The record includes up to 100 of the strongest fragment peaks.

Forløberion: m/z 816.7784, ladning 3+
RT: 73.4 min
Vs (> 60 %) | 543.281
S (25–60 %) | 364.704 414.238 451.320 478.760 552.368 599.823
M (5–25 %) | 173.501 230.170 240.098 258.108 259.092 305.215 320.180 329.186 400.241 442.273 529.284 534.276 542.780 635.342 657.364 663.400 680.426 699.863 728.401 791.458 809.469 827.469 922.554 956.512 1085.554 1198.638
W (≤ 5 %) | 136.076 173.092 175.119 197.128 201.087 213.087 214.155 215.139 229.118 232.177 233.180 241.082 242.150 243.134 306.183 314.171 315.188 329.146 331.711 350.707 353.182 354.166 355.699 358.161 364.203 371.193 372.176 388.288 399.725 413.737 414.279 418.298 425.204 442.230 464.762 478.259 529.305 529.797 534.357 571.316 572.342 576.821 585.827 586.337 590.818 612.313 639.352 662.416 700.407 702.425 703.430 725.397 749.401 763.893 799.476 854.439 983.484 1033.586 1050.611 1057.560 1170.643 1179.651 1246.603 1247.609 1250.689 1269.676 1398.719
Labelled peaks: internal-AE-CO 173.092 | internal-AE 201.087 | internal-QL-CO 214.155 | internal-EL-CO 215.139 | internal-VE 229.118 | internal-EQ-H2O 240.098 | internal-EE-H2O 241.082 | internal-QL 242.150 | internal-EL 243.134 | internal-EQ 258.108 | internal-EE 259.092 | intact tag 305.215 | internal-ELA 314.171 | b3-H2O++ 320.180 | internal-AEQ 329.146 | b3++ 329.186 | y3-H2O++ 331.711 | internal-EQL-H2O 353.182 | internal-EEL-H2O 354.166 | b4-H2O++ 355.699 | internal-VEE 358.161 | b4++ 364.704 | internal-EQL 371.193 | internal-EEL 372.176 | b5++ 414.238 | a1 414.279 | internal-LAEQ 442.230 | b1 442.273 | y1 451.320 | b6++ 478.760 | b2 529.305 | b7-H2O++ 534.276 | y2-H2O 534.357 | b7++ 543.281 | y2 552.368 | b8-H2O++ 590.818 | b8++ 599.823 | b9++ 635.342 | b3-H2O 639.352 | b3 657.364 | y3-H2O 662.416 | y3-NH3 663.400 | y3 680.426 | b10++ 699.863 | a4 700.407 | b4 728.401 | b11++ 763.893 | y4-H2O 791.458 | a5 799.476 | y4 809.469 | b5 827.469 | y5 922.554 | b6 956.512 | y6-NH3 1033.586 | y6 1050.611 | a7 1057.560 | b7 1085.554 | a8 1170.643 | y7 1179.651 | b8 1198.638 | y8 1250.689 | b9 1269.676 | b10 1398.719
Ranked matches:
  [+304.2071]-HSQAVEELAEQLEQTK[+304.2071] (99%)
Modifications: a TMTpro tag on the N-terminus and a TMTpro tag on K16 | Calculated monoisotopic mass: 2447.3153 Da | Precursor error: -0.8 ppm | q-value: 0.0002 | Observed mass: 2447.313 Da

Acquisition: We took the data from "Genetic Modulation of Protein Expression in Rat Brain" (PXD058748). The sample was taken from Rattus norvegicus. Sample conditions: material: whole brain. Peptides were produced with trypsin as the protease. Instrument used: Orbitrap Fusion. Fragmentation used: HCD.